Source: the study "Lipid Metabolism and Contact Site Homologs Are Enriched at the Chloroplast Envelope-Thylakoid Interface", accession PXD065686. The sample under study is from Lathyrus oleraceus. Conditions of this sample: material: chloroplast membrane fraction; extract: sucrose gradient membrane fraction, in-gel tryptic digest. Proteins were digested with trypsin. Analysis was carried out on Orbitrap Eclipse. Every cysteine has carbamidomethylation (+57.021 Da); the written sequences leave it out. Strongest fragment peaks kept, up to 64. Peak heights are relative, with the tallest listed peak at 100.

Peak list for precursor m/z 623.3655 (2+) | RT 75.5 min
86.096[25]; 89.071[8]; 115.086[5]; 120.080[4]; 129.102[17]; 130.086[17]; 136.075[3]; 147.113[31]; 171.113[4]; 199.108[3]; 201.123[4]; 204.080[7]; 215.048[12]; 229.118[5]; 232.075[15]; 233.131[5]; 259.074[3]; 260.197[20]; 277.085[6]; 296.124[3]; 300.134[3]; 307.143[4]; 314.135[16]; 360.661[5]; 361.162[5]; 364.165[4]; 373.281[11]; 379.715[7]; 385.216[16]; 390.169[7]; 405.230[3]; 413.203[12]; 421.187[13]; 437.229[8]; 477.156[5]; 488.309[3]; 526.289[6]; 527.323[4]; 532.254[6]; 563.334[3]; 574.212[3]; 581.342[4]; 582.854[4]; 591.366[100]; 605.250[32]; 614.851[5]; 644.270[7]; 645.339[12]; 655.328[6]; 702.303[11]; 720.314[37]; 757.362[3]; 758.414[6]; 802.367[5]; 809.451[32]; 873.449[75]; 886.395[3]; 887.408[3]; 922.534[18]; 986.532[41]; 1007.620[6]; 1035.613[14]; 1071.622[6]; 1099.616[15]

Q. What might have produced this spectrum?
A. RIDM[+15.9949]IIDIIK 99%

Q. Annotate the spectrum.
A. immonium L/I at 86.10 | y1-H2O+ at 129.10 | y1-NH3+ at 130.09 | y1+ at 147.11 | y2+ at 260.20 | y3+ at 373.28 | b6++ at 379.72 | b3+ at 385.22 | b7++ at 437.23 | y4+ at 488.31 | b4+ at 532.25 | b5-CH4SO+ at 581.34 | precursor-CH4SO++ at 591.37 | precursor-NH3++ at 614.85 | b5+ at 645.34 | b7-CH4SO+ at 809.45 | b7+ at 873.45 | b8-CH4SO+ at 922.53 | b8+ at 986.53 | b9-CH4SO+ at 1035.61 | a9+ at 1071.62 | b9+ at 1099.62

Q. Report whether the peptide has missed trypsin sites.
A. 1 missed, following R1.

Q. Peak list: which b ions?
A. b3, b4, b5, b6, b7, b8 and b9.

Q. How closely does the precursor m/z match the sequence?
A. Expected m/z 623.3654; deviation +0.2 ppm.